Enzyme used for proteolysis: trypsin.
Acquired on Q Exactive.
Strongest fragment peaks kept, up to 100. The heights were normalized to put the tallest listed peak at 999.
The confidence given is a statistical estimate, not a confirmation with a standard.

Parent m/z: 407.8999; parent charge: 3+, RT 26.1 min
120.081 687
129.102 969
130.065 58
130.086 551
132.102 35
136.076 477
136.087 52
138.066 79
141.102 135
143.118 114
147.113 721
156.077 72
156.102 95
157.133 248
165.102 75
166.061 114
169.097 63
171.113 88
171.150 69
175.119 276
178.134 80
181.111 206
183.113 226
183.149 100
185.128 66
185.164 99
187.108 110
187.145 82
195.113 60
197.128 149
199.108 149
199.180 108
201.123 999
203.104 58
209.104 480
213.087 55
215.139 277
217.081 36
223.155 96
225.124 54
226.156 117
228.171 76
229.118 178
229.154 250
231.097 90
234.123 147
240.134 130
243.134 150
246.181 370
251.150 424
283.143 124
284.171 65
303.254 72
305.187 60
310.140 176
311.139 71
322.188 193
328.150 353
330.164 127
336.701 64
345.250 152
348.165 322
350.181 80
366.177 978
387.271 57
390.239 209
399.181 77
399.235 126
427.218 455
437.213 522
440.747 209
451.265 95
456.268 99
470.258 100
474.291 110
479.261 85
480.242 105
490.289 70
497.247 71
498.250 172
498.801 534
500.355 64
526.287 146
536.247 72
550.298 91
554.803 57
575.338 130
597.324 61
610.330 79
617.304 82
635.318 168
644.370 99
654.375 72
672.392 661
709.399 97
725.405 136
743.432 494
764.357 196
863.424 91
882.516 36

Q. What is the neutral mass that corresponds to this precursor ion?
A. Subtract 1.00728 from the m/z and multiply the result by 3: 1220.678 Da.

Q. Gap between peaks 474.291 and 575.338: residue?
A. The peaks are 101.047 apart, matching threonine (T) with residue mass 101.048.

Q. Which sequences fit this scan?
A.
1. IDLHAPTEVVK (prob. 99%)

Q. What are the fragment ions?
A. 129.102 y1-18, 130.086 y1-17, 147.113 y1, 201.123 a2, 228.171 y2-18, 229.118 b2, 229.154 y2-17, 240.134 b4^2, 246.181 y2, 310.140 internal PTE-18, 322.188 internal LHA, 328.150 internal PTE, 330.164 internal TEV, 336.701 y6^2, 345.250 y3, 366.177 internal DLH, 427.218 internal PTEV, 437.213 internal DLHA, 440.747 y8^2, 451.265 a4, 474.291 y4, 479.261 b4, 526.287 internal PTEVV, 550.298 b5, 554.803 y10^2, 575.338 y5, 672.392 y6, 743.432 y7

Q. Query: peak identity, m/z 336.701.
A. You are looking at y6^2 at m/z 336.701, which corresponds to the last 6 residues (PTEVVK), charge 2+.